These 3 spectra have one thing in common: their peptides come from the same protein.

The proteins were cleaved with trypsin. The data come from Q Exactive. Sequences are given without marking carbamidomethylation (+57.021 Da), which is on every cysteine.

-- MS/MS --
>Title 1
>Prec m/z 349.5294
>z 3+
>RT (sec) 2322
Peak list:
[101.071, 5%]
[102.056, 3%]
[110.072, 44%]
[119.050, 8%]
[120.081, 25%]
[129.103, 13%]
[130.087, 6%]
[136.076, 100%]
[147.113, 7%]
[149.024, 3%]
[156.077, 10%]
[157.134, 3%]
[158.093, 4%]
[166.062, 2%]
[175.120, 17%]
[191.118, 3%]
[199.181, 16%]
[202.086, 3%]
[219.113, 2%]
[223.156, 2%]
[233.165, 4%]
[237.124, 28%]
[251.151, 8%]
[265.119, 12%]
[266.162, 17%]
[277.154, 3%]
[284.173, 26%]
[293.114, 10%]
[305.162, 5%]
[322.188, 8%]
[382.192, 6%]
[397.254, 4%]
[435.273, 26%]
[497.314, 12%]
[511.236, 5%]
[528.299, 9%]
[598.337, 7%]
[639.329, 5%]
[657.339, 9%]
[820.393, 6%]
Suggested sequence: IIYEMLHK [secure, 99%]
Peak identities: {"y1": 147.113, "y2": 284.173, "y3": 397.254, "y4": 528.299, "y5": 657.339, "y6": 820.393, "y1-H2O": 129.103, "y1-NH3": 130.087, "y2-H2O": 266.162, "y5-H2O": 639.329, "a2": 199.181, "internal LH-CO": 223.156, "internal LH": 251.151, "internal YE-CO": 265.119, "internal IY": 277.154, "internal YE": 293.114, "internal MLH": 382.192, "internal EMLH": 511.236, "immonium E": 102.056, "immonium H": 110.072, "immonium Y": 136.076}

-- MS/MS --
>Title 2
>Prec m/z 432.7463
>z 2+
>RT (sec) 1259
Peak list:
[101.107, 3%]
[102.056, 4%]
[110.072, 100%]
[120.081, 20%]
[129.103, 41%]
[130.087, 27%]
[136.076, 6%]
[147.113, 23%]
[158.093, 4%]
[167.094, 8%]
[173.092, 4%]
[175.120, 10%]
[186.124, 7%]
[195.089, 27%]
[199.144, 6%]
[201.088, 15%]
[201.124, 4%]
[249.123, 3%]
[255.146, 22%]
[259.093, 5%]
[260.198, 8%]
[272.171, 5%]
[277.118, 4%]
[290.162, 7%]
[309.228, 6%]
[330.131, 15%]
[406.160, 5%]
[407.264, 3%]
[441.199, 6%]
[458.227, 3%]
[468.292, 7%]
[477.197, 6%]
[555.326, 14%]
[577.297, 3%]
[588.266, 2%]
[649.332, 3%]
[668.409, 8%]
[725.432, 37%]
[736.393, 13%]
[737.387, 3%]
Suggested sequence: KAEEFIK [probable, 95%]; alternatively EAEKFLK [outside chance, 5%]
More than one sequence is compatible with the scan.
Peak identities, taking the likeliest candidate: {"y1": 147.113, "y2": 260.198, "y3": 407.264, "y6": 736.393, "b4": 458.227, "y1-H2O": 129.103, "y1-NH3": 130.087, "b4-NH3": 441.199, "b5-NH3": 588.266, "a1": 101.107, "internal AEE": 330.131, "internal EEF": 406.160, "internal AEEF": 477.197, "immonium E": 102.056, "immonium F": 120.081}
Probable co-eluting peptide: HGISPVPR, 2+, precursor 431.75. Ions: y1 175.120, b2 195.089, y2 272.171, y4 468.292, y5 555.326, y6 668.409, y7 725.432

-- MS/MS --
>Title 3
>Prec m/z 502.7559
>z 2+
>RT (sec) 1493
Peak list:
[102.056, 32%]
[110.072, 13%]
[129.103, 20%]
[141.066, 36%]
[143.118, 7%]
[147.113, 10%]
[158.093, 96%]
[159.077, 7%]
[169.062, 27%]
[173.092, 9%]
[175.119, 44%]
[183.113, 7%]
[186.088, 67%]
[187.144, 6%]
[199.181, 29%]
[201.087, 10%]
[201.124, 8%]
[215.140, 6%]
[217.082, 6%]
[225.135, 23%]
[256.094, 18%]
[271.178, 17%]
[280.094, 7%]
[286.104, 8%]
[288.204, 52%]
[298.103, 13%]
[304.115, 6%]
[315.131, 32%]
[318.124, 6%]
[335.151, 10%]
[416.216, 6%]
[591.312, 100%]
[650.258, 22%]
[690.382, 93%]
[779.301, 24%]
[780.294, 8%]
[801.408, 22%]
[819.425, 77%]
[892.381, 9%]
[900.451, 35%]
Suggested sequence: NAEVSSELR [secure, 99%]
Peak identities: {"y1": 175.119, "y2": 288.204, "y5": 591.312, "y6": 690.382, "y7": 819.425, "b2": 186.088, "b3": 315.131, "y2-NH3": 271.178, "y7-H2O": 801.408, "b2-NH3": 169.062, "b3-NH3": 298.103, "a2": 158.093, "internal AE-CO": 173.092, "internal AE": 201.087, "internal SE": 217.082, "internal SSE-H2O": 286.104, "internal SSE": 304.115, "immonium E": 102.056}

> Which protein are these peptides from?
RNA-binding transcriptional accessory protein (FUT82_00330, A0A0B7GXM5, Treponema phagedenis).

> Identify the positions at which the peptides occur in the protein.
KAEEFIK (153-159), IIYEMLHK (579-586), NAEVSSELR (587-595).

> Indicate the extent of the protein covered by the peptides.
The peptides cover 24 of the 800 residues, i.e. 3%.